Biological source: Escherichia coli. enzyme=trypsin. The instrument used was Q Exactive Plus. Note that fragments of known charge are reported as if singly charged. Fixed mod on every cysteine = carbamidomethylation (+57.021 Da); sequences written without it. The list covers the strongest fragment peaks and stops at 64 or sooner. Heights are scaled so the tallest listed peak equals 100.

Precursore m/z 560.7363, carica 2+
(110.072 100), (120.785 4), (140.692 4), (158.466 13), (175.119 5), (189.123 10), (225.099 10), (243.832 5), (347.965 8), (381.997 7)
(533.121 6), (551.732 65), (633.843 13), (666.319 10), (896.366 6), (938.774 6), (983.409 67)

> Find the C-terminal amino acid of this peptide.
The residue is arginine (R).

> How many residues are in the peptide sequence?
9 residues long.

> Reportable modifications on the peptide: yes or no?
Negative.

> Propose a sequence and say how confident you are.
HSDDFEQSR
Confidence: 99%

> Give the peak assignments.
- y(1)+, 175.119
- y(5)+, 666.319
- y(8)+, 983.409
- b(2)+, 225.099
- prec-H2O++, 551.732
- imm(H), 110.072

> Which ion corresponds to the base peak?
Peak m/z 110.072 -> imm(H): the immonium ion of histidine.